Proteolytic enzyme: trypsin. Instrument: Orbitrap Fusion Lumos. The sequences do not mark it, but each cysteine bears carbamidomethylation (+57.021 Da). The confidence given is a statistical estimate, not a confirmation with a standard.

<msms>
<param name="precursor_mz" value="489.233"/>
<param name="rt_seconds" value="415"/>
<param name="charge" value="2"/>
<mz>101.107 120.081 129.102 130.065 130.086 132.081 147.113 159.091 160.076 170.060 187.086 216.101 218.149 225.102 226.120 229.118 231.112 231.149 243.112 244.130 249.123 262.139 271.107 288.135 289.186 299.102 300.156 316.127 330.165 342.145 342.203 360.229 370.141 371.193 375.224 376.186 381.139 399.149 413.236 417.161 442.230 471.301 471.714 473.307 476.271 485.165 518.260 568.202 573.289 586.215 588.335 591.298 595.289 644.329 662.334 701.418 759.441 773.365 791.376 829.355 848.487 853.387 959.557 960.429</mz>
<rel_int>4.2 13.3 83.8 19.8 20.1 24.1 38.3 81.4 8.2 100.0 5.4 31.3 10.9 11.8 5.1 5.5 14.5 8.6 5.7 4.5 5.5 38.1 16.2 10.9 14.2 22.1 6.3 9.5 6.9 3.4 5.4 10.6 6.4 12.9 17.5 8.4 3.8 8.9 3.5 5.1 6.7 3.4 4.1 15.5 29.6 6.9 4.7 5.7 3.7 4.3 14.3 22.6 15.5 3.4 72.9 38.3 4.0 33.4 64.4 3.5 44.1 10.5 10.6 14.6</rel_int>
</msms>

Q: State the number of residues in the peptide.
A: 8 residues in total.

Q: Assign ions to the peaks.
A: y1 at 147.113, y2 at 262.139, y3 at 375.224, y4 at 476.271, y5 at 591.298, y6 at 662.334, y7 at 791.376, b2 at 316.127, y1-H2O at 129.102, y1-NH3 at 130.086, y2-H2O at 244.130, y5-H2O at 573.289, y6-H2O at 644.329, y7-H2O at 773.365, a2 at 288.135, int. DTL at 330.165, int. EADT at 417.161, imm. K at 101.107, imm. W at 159.091

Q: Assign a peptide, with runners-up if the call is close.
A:
1. WEADTLDK 99%

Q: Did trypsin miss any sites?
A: There are none.

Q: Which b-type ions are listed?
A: b2.

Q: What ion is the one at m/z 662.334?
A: m/z 662.334 represents y6, namely the last 6 residues (ADTLDK), charge 1+.

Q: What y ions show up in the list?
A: y1, y2, y3, y4, y5, y6 and y7.